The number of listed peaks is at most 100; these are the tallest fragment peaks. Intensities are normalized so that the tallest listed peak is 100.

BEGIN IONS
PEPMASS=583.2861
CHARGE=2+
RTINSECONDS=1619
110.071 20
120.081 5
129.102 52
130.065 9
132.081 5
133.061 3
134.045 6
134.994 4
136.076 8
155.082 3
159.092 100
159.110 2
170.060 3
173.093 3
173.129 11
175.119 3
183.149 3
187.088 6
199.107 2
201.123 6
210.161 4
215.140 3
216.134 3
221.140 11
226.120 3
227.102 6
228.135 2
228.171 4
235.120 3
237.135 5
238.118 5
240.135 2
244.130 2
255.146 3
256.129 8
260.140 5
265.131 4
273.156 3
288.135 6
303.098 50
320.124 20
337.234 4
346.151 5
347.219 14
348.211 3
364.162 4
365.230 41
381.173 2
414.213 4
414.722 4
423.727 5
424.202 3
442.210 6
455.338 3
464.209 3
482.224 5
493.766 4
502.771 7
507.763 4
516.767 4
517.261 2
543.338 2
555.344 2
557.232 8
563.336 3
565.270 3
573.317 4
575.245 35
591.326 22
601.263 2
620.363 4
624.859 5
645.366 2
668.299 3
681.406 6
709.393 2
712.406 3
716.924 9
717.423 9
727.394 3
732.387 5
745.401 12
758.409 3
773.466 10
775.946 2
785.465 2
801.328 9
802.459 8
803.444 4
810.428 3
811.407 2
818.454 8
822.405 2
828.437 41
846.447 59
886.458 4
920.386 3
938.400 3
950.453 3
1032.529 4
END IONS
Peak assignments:
y(1) 134.05
y(2) 320.12
y(5) 575.25
y(8) 938.40
b(2) 228.17
b(3) 365.23
b(5) 591.33
b(7) 745.40
b(8) 846.45
b(8)++ 423.73
b(9) 1032.53
b(9)++ 516.77
y(5)-H2O 557.23
y(8)-H2O 920.39
b(2)-H2O 210.16
b(3)-H2O 347.22
b(5)-H2O 573.32
b(7)-H2O 727.39
b(8)-H2O 828.44
b(8)-H2O++ 414.72
b(9)-H2O++ 507.76
a(3) 337.23
a(8) 818.45
internal-PG 155.08
internal-PE-CO 199.11
internal-PE 227.10
internal-HP 235.12
internal-VH 237.14
internal-PGT-H2O 238.12
internal-PGT 256.13
internal-TW-CO 260.14
internal-TW 288.14
internal-HPE-H2O 346.15
internal-HPE 364.16
internal-PGTW 442.21
internal-PEPGT 482.22
H immonium 110.07
W immonium 159.09
Plausible peptides:
1) KVHPEPGTWD [0.99]
Modifications: none | Formula: C53H76N14O16 | Theoretical neutral mass: 1164.5564 Da | Matched intensity: 58% | Bond coverage: 6 of 9 | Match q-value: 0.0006 | Protein match: Sulfotransferase 1A1 (SULT1A1, P50225) | Neutral mass: 1164.558 Da

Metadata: The study covers Escherichia coli and Homo sapiens. Sample details: strain: A549; material: cells. Undigested sample; no protease applied. The instrument in this experiment was Orbitrap Exploris 480; ions were fragmented by HCD.